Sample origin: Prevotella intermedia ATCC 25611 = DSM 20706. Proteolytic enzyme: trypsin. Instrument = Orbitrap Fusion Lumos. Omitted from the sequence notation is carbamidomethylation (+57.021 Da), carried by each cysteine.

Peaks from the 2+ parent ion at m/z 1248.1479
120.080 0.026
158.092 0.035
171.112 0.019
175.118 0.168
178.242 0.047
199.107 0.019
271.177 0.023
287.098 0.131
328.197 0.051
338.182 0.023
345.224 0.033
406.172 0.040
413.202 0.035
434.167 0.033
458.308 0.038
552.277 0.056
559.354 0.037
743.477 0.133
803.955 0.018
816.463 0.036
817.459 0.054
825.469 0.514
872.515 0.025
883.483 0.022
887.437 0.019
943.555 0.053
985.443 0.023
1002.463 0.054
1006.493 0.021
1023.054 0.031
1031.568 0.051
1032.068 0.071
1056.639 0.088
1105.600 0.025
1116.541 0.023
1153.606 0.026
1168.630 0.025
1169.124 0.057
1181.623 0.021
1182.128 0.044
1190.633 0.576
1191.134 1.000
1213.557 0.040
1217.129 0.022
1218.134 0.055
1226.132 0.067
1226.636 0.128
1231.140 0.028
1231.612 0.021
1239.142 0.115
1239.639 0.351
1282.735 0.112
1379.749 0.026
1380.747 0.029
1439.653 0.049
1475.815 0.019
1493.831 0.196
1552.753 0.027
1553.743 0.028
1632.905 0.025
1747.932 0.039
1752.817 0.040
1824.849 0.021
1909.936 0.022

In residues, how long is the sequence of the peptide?
Residue count: 23.

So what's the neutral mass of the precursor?
Multiplying (m/z − 1.00728) by 2 gives a neutral mass of 2494.281 Da.

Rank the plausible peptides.
1. DGNFPTVDRPNPEIAEALTLGLR (prob. 99%)

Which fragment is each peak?
imm F	120.080
y1-NH3	158.092
int LG	171.112
y1	175.118
int PT	199.107
y2-NH3	271.177
b3	287.098
y3-NH3	328.197
y3	345.224
a4	406.172
int PTVD	413.202
b4	434.167
y4	458.308
y5	559.354
y7	743.477
y15-H2O²⁺	816.463
y15²⁺	825.469
y8	872.515
y9	943.555
b9-NH3	985.443
b9	1002.463
y19-NH3²⁺	1023.054
y19²⁺	1031.568
y19²⁺ 13C	1032.068
y10	1056.639
y21-NH3²⁺	1153.606
y22-H2O²⁺	1181.623
y22-NH3²⁺	1182.128
y22²⁺	1190.633
y22²⁺ 13C	1191.134
b11	1213.557
prec-H2O²⁺	1239.142
prec-NH3²⁺	1239.639
y12	1282.735
y13-NH3	1379.749
y13-NH3 13C	1380.747
b13	1439.653
y14-H2O	1475.815
y14	1493.831
y15-NH3	1632.905
y16-NH3	1747.932
b16	1752.817

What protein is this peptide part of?
Phosphoglucomutase (PIOMA14_II_0795, A0A0S3UPC1), residues 309 to 331; number of other genes with the same peptide: 9.

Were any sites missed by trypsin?
None were missed.